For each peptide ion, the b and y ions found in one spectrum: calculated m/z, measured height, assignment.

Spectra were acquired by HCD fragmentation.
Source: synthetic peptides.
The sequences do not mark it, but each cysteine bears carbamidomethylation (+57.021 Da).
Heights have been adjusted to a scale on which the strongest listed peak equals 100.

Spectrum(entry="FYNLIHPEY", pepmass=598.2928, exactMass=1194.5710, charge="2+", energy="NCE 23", peak_mz=[182.08, 311.14, 408.18, 425.18, 443.23, 507.76, 524.76, 538.27, 545.24, 651.35, 658.32, 771.40, 788.41, 885.46, 1014.50, 1048.51], int=[6, 34, 21, 21, 1, 5, 5, 11, 20, 4, 24, 21, 11, 100, 4, 18], ion=["y1", "b2", "y3", "b3", "b7^2", "b8^2", "y8^2", "b4", "y4", "b5", "y5", "y6", "b6", "b7", "b8", "y8"])

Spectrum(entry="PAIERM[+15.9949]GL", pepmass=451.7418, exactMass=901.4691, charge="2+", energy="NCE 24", peak_mz=[132.10, 169.10, 189.12, 282.18, 336.16, 357.68, 367.70, 386.19, 403.22, 411.22, 492.26, 567.32, 621.30, 734.39, 771.38, 805.42], int=[12, 73, 2, 14, 2, 5, 2, 6, 2, 5, 13, 3, 43, 100, 5, 69], ion=["y1", "b2", "y2", "b3", "y3", "b6^2", "y6^2", "b7^2", "y7^2", "b4", "y4", "b5", "y5", "y6", "b7", "y7"])

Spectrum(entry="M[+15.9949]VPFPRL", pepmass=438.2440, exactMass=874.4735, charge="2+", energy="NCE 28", peak_mz=[132.10, 247.11, 315.19, 385.26, 532.32, 629.38, 728.45], int=[2, 10, 9, 7, 3, 100, 1], ion=["y1", "b2", "y5^2", "y3", "y4", "y5", "y6"])

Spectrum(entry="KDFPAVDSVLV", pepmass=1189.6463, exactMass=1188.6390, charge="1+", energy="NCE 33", peak_mz=[231.17, 244.13, 391.20, 488.25, 559.29, 658.36, 773.38, 799.46, 860.41, 946.52, 959.48, 1072.57], int=[3, 23, 55, 10, 48, 100, 79, 26, 42, 9, 88, 47], ion=["y2", "b2", "b3", "b4", "b5", "b6", "b7", "y8", "b8", "y9", "b9", "b10"])

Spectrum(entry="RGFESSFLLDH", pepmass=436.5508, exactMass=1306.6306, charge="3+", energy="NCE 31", peak_mz=[156.08, 214.13, 249.14, 271.10, 322.67, 361.20, 384.19, 490.24, 497.27, 577.27, 644.34, 664.30, 731.37, 811.37], int=[100, 3, 2, 52, 4, 29, 46, 37, 39, 16, 14, 34, 4, 16], ion=["y1", "b2", "y4^2", "y2", "y5^2", "b3", "y3", "b4", "y4", "b5", "y5", "b6", "y6", "b7"])

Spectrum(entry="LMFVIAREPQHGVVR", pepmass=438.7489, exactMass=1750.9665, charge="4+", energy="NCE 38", peak_mz=[175.12, 245.13, 274.19, 284.17, 373.26, 396.73, 421.24, 430.28, 480.77, 539.30, 567.34, 574.82, 604.35, 631.36, 675.39, 680.89, 690.37, 695.39, 754.43, 792.45, 921.49], int=[59, 7, 7, 12, 7, 8, 2, 53, 7, 8, 33, 38, 1, 100, 1, 53, 1, 18, 16, 42, 13], ion=["y1", "b2", "y2", "y5^2", "y3", "y7^2", "y11^3", "y4", "b8^2", "y9^2", "y5", "y10^2", "b5", "y11^2", "b6", "y12^2", "b12^2", "y6", "y13^2", "y7", "y8"])

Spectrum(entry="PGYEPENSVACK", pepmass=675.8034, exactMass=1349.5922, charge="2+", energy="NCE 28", peak_mz=[147.11, 155.08, 307.14, 318.14, 378.18, 447.19, 452.71, 477.25, 544.24, 564.28, 673.28, 678.32, 787.33, 807.37, 874.36, 904.42, 973.43, 1033.46, 1044.46, 1196.53, 1204.49, 1253.55], int=[4, 19, 10, 24, 12, 53, 8, 3, 1, 4, 3, 6, 2, 3, 2, 100, 3, 14, 4, 8, 1, 14], ion=["y1", "b2", "y2", "b3", "y3", "b4", "y8^2", "y4", "b5", "y5", "b6", "y6", "b7", "y7", "b8", "y8", "b9", "y9", "b10", "y10", "b11", "y11"])

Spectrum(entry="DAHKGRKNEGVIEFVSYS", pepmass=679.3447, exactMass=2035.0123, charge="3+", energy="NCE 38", peak_mz=[106.05, 187.07, 269.11, 324.13, 356.15, 452.23, 454.25, 509.25, 518.77, 547.28, 596.81, 653.35, 665.35, 686.34, 717.88, 791.41, 792.90, 840.94, 884.46, 1036.53, 1093.55, 1192.62, 1305.70], int=[20, 4, 52, 59, 4, 18, 5, 3, 3, 14, 57, 41, 8, 3, 100, 58, 4, 8, 6, 4, 3, 5, 3], ion=["y1", "b2", "y2", "b3", "y3", "b4", "b8^2", "b5", "b9^2", "b10^2", "b11^2", "b12^2", "b6", "y12^2", "b13^2", "b14^2", "y14^2", "b15^2", "b16^2", "b9", "b10", "b11", "b12"])

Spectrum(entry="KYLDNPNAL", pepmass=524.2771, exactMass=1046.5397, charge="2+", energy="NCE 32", peak_mz=[132.10, 203.14, 292.17, 317.18, 366.19, 405.25, 414.23, 423.21, 458.73, 520.28, 528.28, 634.32, 731.37, 845.42, 916.45], int=[57, 36, 10, 2, 3, 27, 20, 6, 16, 33, 3, 100, 8, 58, 29], ion=["y1", "y2", "b2", "y3", "b6^2", "b3", "y4", "b7^2", "b8^2", "b4", "y5", "b5", "b6", "b7", "b8"])

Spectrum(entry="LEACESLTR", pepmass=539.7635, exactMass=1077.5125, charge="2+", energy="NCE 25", peak_mz=[175.12, 243.13, 276.17, 314.17, 383.18, 389.25, 418.70, 474.20, 476.28, 483.22, 603.24, 605.33, 765.36, 836.39, 965.44], int=[4, 89, 7, 15, 7, 4, 19, 3, 18, 5, 2, 22, 26, 100, 14], ion=["y1", "b2", "y2", "b3", "y6^2", "y3", "y7^2", "b4", "y4", "y8^2", "b5", "y5", "y6", "y7", "y8"])